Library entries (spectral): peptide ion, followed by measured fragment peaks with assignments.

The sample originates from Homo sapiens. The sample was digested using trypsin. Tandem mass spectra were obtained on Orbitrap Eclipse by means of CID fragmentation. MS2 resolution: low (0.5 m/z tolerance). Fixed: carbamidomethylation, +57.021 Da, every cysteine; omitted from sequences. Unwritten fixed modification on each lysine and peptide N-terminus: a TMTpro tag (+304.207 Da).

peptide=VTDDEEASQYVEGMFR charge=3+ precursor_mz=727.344
#1 (322.2, 27.7) <y2+>
#2 (404.3, 7.6) <b1+>
#3 (432.8, 5.7)
#4 (451.3, 18.9) <y7++>
#5 (453.2, 16.1) <y3+>
#6 (462.2, 5.2)
#7 (497.3, 35.9) <b6++>
#8 (505.2, 6.5) <b2+>
#9 (510.3, 69.0) <y4+>
#10 (511.2, 12.5) <y4+ isotope>
#11 (515.3, 4.7) <y8++>
#12 (523.8, 5.3)
#13 (532.8, 66.8) <b7++>
#14 (550.1, 7.0)
#15 (558.9, 10.5) <y9++>
#16 (564.4, 5.9)
#17 (567.3, 27.4) <b8-H2O++>
#18 (572.9, 9.7)
#19 (576.4, 42.6) <b8++>
#20 (585.3, 4.9) <y10-H2O++>
#21 (594.3, 5.5) <y10++>
#22 (620.4, 5.5) <b3+>
#23 (621.3, 6.2) <y5-H2O+>
#24 (631.3, 20.7) <b9-H2O++>
#25 (639.3, 49.6) <y5+>
#26 (640.4, 32.4)
#27 (678.4, 5.5)
#28 (693.6, 5.2)
#29 (699.3, 4.5)
#30 (707.7, 4.8)
#31 (708.6, 6.8)
#32 (709.4, 13.6)
#33 (712.9, 12.6) <b10-H2O++>
#34 (715.6, 9.9)
#35 (735.4, 6.1) <b4+>
#36 (738.4, 42.4) <y6+>
#37 (739.4, 9.8) <y6+ isotope>
#38 (753.4, 8.6)
#39 (762.4, 10.2) <b11-H2O++>
#40 (771.4, 100.0) <b11++>
#41 (772.3, 5.1)
#42 (786.5, 5.6)
#43 (795.3, 7.5)
#44 (827.0, 8.2) <b12-H2O++>
#45 (836.0, 45.2) <b12++>
#46 (855.6, 6.5) <b13-H2O++>
#47 (864.5, 92.1) <b5+ or b13++>
#48 (865.6, 10.7)
#49 (901.4, 41.8) <y7+>
#50 (902.4, 15.5) <y7+ isotope>
#51 (903.6, 5.7)
#52 (930.0, 45.7) <b14++>
#53 (931.1, 4.8)
#54 (993.5, 20.9) <b6+>
#55 (994.7, 6.5)
#56 (1003.6, 41.2) <b15++>
#57 (1029.4, 9.6) <y8+>
#58 (1064.5, 24.8) <b7+>
#59 (1065.5, 9.4) <b7+ isotope>
#60 (1116.5, 10.6) <y9+>
#61 (1117.5, 5.0) <y9+ isotope>
#62 (1151.5, 7.3) <b8+>
#63 (1279.6, 14.6) <b9+>
#64 (1442.6, 4.6) <b10+>
Estimated confidence: very high, 99%

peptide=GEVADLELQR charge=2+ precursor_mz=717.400
#1 (321.2, 9.9)
#2 (322.9, 3.9)
#3 (416.2, 7.5) <y3+>
#4 (451.3, 4.4)
#5 (491.2, 4.3) <b2+>
#6 (527.4, 5.5)
#7 (545.3, 4.3) <y4+>
#8 (571.5, 3.7)
#9 (572.3, 3.8) <b3-H2O+>
#10 (590.3, 6.1) <b3+>
#11 (600.0, 4.6)
#12 (602.3, 4.7)
#13 (603.3, 4.2)
#14 (608.2, 4.8)
#15 (614.0, 4.0)
#16 (621.6, 26.3)
#17 (626.4, 5.3)
#18 (643.4, 3.9) <b4-H2O+>
#19 (653.4, 12.2)
#20 (655.3, 6.6)
#21 (656.1, 4.8)
#22 (657.2, 8.0)
#23 (658.4, 41.1) <y5+>
#24 (659.4, 6.3) <y5+ isotope>
#25 (661.5, 4.2) <b4+>
#26 (663.7, 11.0)
#27 (665.3, 3.7)
#28 (668.4, 4.6)
#29 (670.6, 4.2)
#30 (673.3, 8.4)
#31 (674.6, 3.7)
#32 (675.5, 5.2)
#33 (681.2, 6.3)
#34 (682.2, 4.9)
#35 (684.8, 5.4)
#36 (685.6, 11.1)
#37 (686.4, 3.8)
#38 (687.7, 6.4)
#39 (689.4, 6.5)
#40 (692.3, 4.3)
#41 (693.4, 3.7)
#42 (694.4, 7.8)
#43 (695.8, 11.2)
#44 (697.2, 4.2)
#45 (699.4, 100.0)
#46 (700.3, 8.2)
#47 (705.5, 3.8)
#48 (708.1, 5.8)
#49 (776.4, 32.6) <b5+>
#50 (777.5, 4.1) <b5+ isotope>
#51 (889.5, 3.7) <b6+>
#52 (943.5, 4.0) <y8+>
#53 (945.2, 4.2)
#54 (1002.5, 6.6)
#55 (1018.6, 13.2) <b7+>
#56 (1131.5, 4.9) <b8+>
#57 (1272.7, 8.0)
#58 (1273.6, 10.5)
#59 (1274.7, 5.4)
#60 (1275.7, 6.5)
#61 (1276.6, 8.1)
#62 (1277.7, 12.3)
#63 (1278.6, 13.9)
#64 (1279.6, 19.3)
Estimated confidence: very high, 99%

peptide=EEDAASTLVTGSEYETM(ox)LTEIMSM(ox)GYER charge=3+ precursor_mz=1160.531
#1 (521.1, 11.7)
#2 (524.2, 19.3) <y4+>
#3 (552.5, 7.6)
#4 (694.3, 10.2)
#5 (758.3, 44.3) <y6+>
#6 (759.3, 14.7) <y6+ isotope>
#7 (790.2, 9.1)
#8 (820.4, 11.1) <b5+>
#9 (889.4, 54.4) <y7+>
#10 (890.4, 14.5) <y7+ isotope>
#11 (903.3, 30.1)
#12 (935.0, 7.8)
#13 (943.7, 9.8) <y15++>
#14 (995.3, 7.4)
#15 (998.6, 9.0)
#16 (1002.5, 40.3) <y8+>
#17 (1003.4, 14.8) <y8+ isotope>
#18 (1008.5, 8.7) <b7+>
#19 (1012.6, 7.3)
#20 (1016.4, 100.0)
#21 (1017.3, 10.1)
#22 (1028.6, 8.8)
#23 (1029.4, 11.9)
#24 (1043.5, 8.1)
#25 (1046.9, 8.1)
#26 (1059.2, 10.3) <b17-H2O++>
#27 (1106.8, 12.4)
#28 (1111.6, 9.5)
#29 (1112.5, 7.8)
#30 (1117.4, 7.3)
#31 (1121.6, 22.8) <b8+ or y19-H2O++>
#32 (1122.7, 13.1)
#33 (1124.5, 18.2) <b18++>
#34 (1125.2, 10.8)
#35 (1129.5, 11.6)
#36 (1130.6, 12.9) <y19++>
#37 (1131.5, 10.6) <y9+>
#38 (1132.6, 21.4)
#39 (1133.7, 17.1)
#40 (1139.1, 15.4)
#41 (1142.5, 63.2)
#42 (1143.6, 11.1)
#43 (1220.7, 49.5) <b9+>
#44 (1221.7, 21.9) <b9+ isotope>
#45 (1222.7, 9.4)
#46 (1230.8, 31.3) <b20-H2O++>
#47 (1232.4, 19.7) <y10+>
#48 (1233.4, 7.6) <y10+ isotope>
#49 (1240.3, 13.9)
#50 (1288.2, 11.4)
#51 (1296.4, 37.4) <b21++>
#52 (1297.1, 9.3)
#53 (1321.7, 13.2) <b10+>
#54 (1322.7, 11.3) <b10+ isotope>
#55 (1345.7, 10.6) <y11+>
#56 (1353.3, 7.0)
#57 (1361.8, 30.5) <b22++>
#58 (1371.6, 8.5)
#59 (1378.7, 7.3) <b11+>
#60 (1470.3, 12.1)
#61 (1589.0, 8.9) <b26++>
#62 (1594.8, 15.7) <b13+>
#63 (1595.8, 10.0) <b13+ isotope>
#64 (1886.9, 11.5) <b15+>
Estimated confidence: very high, 98%

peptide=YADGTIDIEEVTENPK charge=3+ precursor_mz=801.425
#1 (345.1, 3.7)
#2 (438.2, 3.5)
#3 (451.3, 11.4) <y1+>
#4 (488.0, 4.8)
#5 (539.3, 3.6) <b2+>
#6 (547.4, 7.7)
#7 (548.4, 100.0) <y2+>
#8 (549.4, 14.3) <y2+ isotope>
#9 (564.3, 3.8)
#10 (577.4, 12.1) <b8++>
#11 (641.9, 19.3) <b9++>
#12 (661.4, 3.9)
#13 (662.4, 38.2) <y3+>
#14 (663.4, 11.0) <y3+ isotope>
#15 (697.4, 3.7) <b10-H2O++>
#16 (702.1, 5.2)
#17 (705.6, 4.0)
#18 (706.5, 39.2) <b10++>
#19 (716.1, 9.2)
#20 (717.0, 3.7)
#21 (722.5, 5.8)
#22 (723.6, 3.5)
#23 (725.6, 4.3)
#24 (726.4, 7.4)
#25 (735.5, 3.9)
#26 (736.9, 5.4)
#27 (741.4, 3.7)
#28 (744.4, 4.0)
#29 (746.9, 7.3) <b11-H2O++>
#30 (756.0, 83.5) <b11++>
#31 (757.1, 9.1)
#32 (762.5, 4.3)
#33 (769.3, 7.4)
#34 (770.1, 7.9)
#35 (773.4, 3.5) <y4-H2O+>
#36 (774.5, 4.9) <y4-NH3+>
#37 (780.2, 5.0)
#38 (781.2, 3.8)
#39 (783.4, 20.0)
#40 (784.3, 9.0)
#41 (789.8, 5.8)
#42 (791.6, 4.1)
#43 (806.4, 4.8) <b12++>
#44 (862.0, 77.4) <b13-H2O++>
#45 (863.0, 5.9)
#46 (875.5, 6.3)
#47 (886.2, 12.9)
#48 (892.5, 13.3) <y5+>
#49 (893.6, 3.6) <y5+ isotope>
#50 (905.5, 5.7)
#51 (919.6, 6.4)
#52 (925.5, 14.6) <b6+>
#53 (926.6, 4.5) <b6+ isotope>
#54 (928.2, 13.2) <b14++>
#55 (976.6, 6.2) <b15++>
#56 (1040.5, 9.4) <b7+>
#57 (1041.5, 4.9) <b7+ isotope>
#58 (1153.6, 19.7) <b8+>
#59 (1154.6, 7.3) <b8+ isotope>
#60 (1282.6, 10.6) <b9+>
#61 (1283.6, 4.2) <b9+ isotope>
#62 (1411.7, 7.5) <b10+>
#63 (1510.8, 11.2) <b11+>
#64 (1511.7, 3.8) <b11+ isotope>
Estimated confidence: very high, 99%

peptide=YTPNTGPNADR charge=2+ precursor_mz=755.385
#1 (416.3, 22.8)
#2 (440.3, 10.1) <a1+>
#3 (453.3, 7.5)
#4 (468.3, 27.3) <b1+>
#5 (525.3, 5.4)
#6 (531.2, 4.0)
#7 (541.3, 4.0) <a2+>
#8 (569.3, 35.8) <b2+>
#9 (570.3, 4.8) <b2+ isotope>
#10 (572.3, 4.4) <y5+>
#11 (581.2, 6.6)
#12 (610.9, 6.4)
#13 (629.3, 10.1) <y6+>
#14 (658.0, 6.0)
#15 (680.0, 5.2)
#16 (691.3, 4.4)
#17 (695.3, 8.5)
#18 (702.3, 4.9)
#19 (706.1, 7.8)
#20 (711.3, 5.1)
#21 (720.2, 6.4)
#22 (722.7, 10.3)
#23 (723.5, 15.4)
#24 (724.5, 7.3)
#25 (725.5, 7.9)
#26 (726.5, 3.9)
#27 (727.4, 6.3)
#28 (728.3, 4.6)
#29 (730.3, 6.4) <y7+>
#30 (732.2, 4.2)
#31 (733.6, 100.0)
#32 (734.5, 17.2)
#33 (737.3, 27.7)
#34 (738.3, 18.0)
#35 (746.6, 32.5) <precursor-H2O++>
#36 (747.4, 5.4)
#37 (780.4, 7.2) <b4+>
#38 (881.4, 8.2) <b5+>
#39 (905.4, 11.4)
#40 (906.5, 5.9)
#41 (924.4, 4.2) <y9-NH3+>
#42 (938.4, 9.5) <b6+>
#43 (941.4, 49.0) <y9+>
#44 (942.4, 14.1) <y9+ isotope>
#45 (1030.6, 4.7)
#46 (1042.4, 41.4) <y10+>
#47 (1043.5, 11.2) <y10+ isotope>
#48 (1053.1, 4.7)
#49 (1054.1, 4.1)
#50 (1205.4, 5.6)
#51 (1280.5, 10.8)
#52 (1334.6, 4.3)
#53 (1335.6, 35.3) <b10+>
#54 (1336.6, 13.4) <b10+ isotope>
#55 (1337.6, 6.1)
#56 (1348.5, 22.5)
#57 (1349.5, 35.7)
#58 (1350.5, 23.9)
#59 (1351.6, 24.0)
#60 (1352.5, 31.8)
#61 (1353.5, 31.1)
#62 (1354.5, 48.5)
#63 (1355.5, 44.7)
#64 (1356.5, 10.8)
Estimated confidence: very high, 99%

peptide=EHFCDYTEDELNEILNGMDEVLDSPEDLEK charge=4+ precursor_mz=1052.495
#1 (451.3, 32.1) <y1+>
#2 (517.8, 22.4) <y6++>
#3 (561.5, 12.1) <y7++>
#4 (579.4, 8.3)
#5 (580.4, 50.7) <y2+>
#6 (581.4, 12.3) <y2+ isotope>
#7 (693.6, 13.9) <y3+>
#8 (694.5, 8.5)
#9 (751.5, 9.5) <b9++>
#10 (795.5, 8.2)
#11 (808.5, 10.6) <y4+>
#12 (816.0, 26.7) <b10++>
#13 (816.9, 7.4)
#14 (872.6, 46.3) <b11++>
#15 (873.6, 11.9)
#16 (920.6, 9.8)
#17 (929.6, 28.5) <b12++>
#18 (941.2, 8.7) <y14++>
#19 (953.8, 18.4)
#20 (985.7, 10.9)
#21 (994.1, 100.0) <b13++>
#22 (994.9, 29.1)
#23 (998.7, 15.2)
#24 (1016.5, 8.2)
#25 (1021.3, 7.9)
#26 (1034.6, 26.6) <y6+>
#27 (1035.6, 13.6) <y6+ isotope>
#28 (1098.3, 8.1)
#29 (1107.3, 80.7) <b15++>
#30 (1108.2, 26.1)
#31 (1121.7, 19.3) <y7+>
#32 (1122.6, 9.9) <y7+ isotope>
#33 (1164.3, 41.1) <b16++>
#34 (1165.2, 18.2)
#35 (1166.7, 9.6) <y18-H2O++>
#36 (1204.4, 11.2)
#37 (1210.2, 25.2)
#38 (1211.1, 9.2)
#39 (1218.7, 7.4) <y8-H2O+>
#40 (1236.7, 18.7) <y8+>
#41 (1237.7, 14.1) <y8+ isotope>
#42 (1247.4, 14.9)
#43 (1253.2, 14.8)
#44 (1254.1, 7.5)
#45 (1258.3, 26.5) <b18++>
#46 (1259.1, 10.8)
#47 (1316.0, 13.9) <b19++>
#48 (1349.7, 11.7) <y9+>
#49 (1380.4, 20.8) <b20++>
#50 (1381.1, 8.7)
#51 (1415.6, 7.6)
#52 (1430.0, 39.2) <b21++>
#53 (1430.7, 27.2)
#54 (1431.5, 9.8)
#55 (1486.5, 29.7) <b22++>
#56 (1487.3, 21.6)
#57 (1544.0, 28.4) <b23++>
#58 (1544.8, 35.9)
#59 (1578.6, 10.7)
#60 (1579.4, 8.3)
#61 (1587.5, 34.6) <b24++>
#62 (1588.4, 32.0)
#63 (1758.1, 7.8) <b27++>
#64 (1759.0, 10.8)
Estimated confidence: very high, 99%